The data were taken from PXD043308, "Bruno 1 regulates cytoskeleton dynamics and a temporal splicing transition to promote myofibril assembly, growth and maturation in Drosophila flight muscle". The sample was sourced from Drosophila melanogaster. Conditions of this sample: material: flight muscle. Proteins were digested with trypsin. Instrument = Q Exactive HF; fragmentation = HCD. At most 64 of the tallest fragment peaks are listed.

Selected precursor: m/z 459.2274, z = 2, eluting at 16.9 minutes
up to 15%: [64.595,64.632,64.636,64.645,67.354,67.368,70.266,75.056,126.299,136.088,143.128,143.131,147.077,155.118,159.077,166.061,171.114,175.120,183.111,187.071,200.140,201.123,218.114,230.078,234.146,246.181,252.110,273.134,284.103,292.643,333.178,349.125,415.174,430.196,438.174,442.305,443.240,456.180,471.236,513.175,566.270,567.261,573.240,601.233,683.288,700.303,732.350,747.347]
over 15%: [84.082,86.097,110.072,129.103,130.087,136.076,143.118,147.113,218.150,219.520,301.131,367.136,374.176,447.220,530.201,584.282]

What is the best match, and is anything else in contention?
GIYHNDAK, probability 99%

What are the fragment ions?
147.11 = y1, 218.15 = y2, 333.18 = y3, 447.22 = y4, 584.28 = y5, 292.64 = y5^2+, 747.35 = y6, 374.18 = y6^2+, 171.11 = b2, 471.24 = b4, 700.30 = b6, 129.10 = y1-H2O, 130.09 = y1-NH3, 200.14 = y2-H2O, 201.12 = y2-NH3, 430.20 = y4-NH3, 566.27 = y5-H2O, 567.26 = b5-H2O, 683.29 = b6-NH3, 143.12 = a2, 443.24 = a4, 159.08 = internal DA-CO, 187.07 = internal DA, 230.08 = internal ND, 252.11 = internal HN, 273.13 = internal YH-CO, 301.13 = internal YH, 367.14 = internal HND, 415.17 = internal YHN, 438.17 = internal HNDA, 530.20 = internal YHND, 84.08 = immonium K-NH3, 86.10 = immonium L/I, 110.07 = immonium H, 136.08 = immonium Y